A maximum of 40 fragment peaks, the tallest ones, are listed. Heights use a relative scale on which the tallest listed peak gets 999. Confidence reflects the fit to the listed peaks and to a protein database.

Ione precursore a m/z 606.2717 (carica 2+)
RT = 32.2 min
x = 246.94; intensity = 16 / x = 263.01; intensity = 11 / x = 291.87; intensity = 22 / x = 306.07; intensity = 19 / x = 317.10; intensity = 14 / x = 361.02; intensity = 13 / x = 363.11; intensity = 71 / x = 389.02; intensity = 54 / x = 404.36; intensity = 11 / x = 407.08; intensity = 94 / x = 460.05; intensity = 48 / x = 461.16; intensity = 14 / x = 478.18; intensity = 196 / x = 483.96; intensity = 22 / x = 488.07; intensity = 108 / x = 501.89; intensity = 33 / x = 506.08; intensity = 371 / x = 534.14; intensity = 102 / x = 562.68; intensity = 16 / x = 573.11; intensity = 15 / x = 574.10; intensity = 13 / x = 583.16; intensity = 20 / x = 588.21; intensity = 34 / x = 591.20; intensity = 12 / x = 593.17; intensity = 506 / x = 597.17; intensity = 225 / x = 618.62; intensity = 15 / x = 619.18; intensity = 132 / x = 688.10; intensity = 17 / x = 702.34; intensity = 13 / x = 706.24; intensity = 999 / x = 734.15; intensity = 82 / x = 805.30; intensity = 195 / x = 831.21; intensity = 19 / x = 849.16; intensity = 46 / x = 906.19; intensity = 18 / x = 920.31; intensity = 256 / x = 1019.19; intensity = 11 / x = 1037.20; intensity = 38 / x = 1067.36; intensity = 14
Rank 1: SGFDVLDDGMR 0.99
Chemical formula: C50H78N14O19S
Calculated monoisotopic mass: 1210.5288 Da
Mass error: +0.0 ppm
Bond coverage: 9 of 10
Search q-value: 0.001
Peak annotations:
x = 246.94; intensity = 16; annotation = none / x = 263.01; intensity = 11; annotation = none / x = 291.87; intensity = 22; annotation = b3 / x = 306.07; intensity = 19; annotation = y2 / x = 317.10; intensity = 14; annotation = none / x = 361.02; intensity = 13; annotation = none / x = 363.11; intensity = 71; annotation = y3 / x = 389.02; intensity = 54; annotation = b4-H2O / x = 404.36; intensity = 11; annotation = none / x = 407.08; intensity = 94; annotation = b4 / x = 460.05; intensity = 48; annotation = y4-H2O / x = 461.16; intensity = 14; annotation = none / x = 478.18; intensity = 196; annotation = y4 / x = 483.96; intensity = 22; annotation = none / x = 488.07; intensity = 108; annotation = b5-H2O / x = 501.89; intensity = 33; annotation = none / x = 506.08; intensity = 371; annotation = b5 / x = 534.14; intensity = 102; annotation = y9++ / x = 562.68; intensity = 16; annotation = none / x = 573.11; intensity = 15; annotation = none / x = 574.10; intensity = 13; annotation = none / x = 583.16; intensity = 20; annotation = none / x = 588.21; intensity = 34; annotation = none / x = 591.20; intensity = 12; annotation = none / x = 593.17; intensity = 506; annotation = y5 / x = 597.17; intensity = 225; annotation = parent-H2O++ / x = 618.62; intensity = 15; annotation = none / x = 619.18; intensity = 132; annotation = b6 / x = 688.10; intensity = 17; annotation = none / x = 702.34; intensity = 13; annotation = none / x = 706.24; intensity = 999; annotation = y6 / x = 734.15; intensity = 82; annotation = b7 / x = 805.30; intensity = 195; annotation = y7 / x = 831.21; intensity = 19; annotation = none / x = 849.16; intensity = 46; annotation = b8 / x = 906.19; intensity = 18; annotation = none / x = 920.31; intensity = 256; annotation = y8 / x = 1019.19; intensity = 11; annotation = none / x = 1037.20; intensity = 38; annotation = b10 / x = 1067.36; intensity = 14; annotation = none

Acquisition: The study's record names Halobacterium salinarum and Homo sapiens. Proteolytic enzyme: trypsin. The mass spectrometer used was LTQ Orbitrap, with CID as the fragmentation method. Fragment m/z values are accurate only to about 0.5.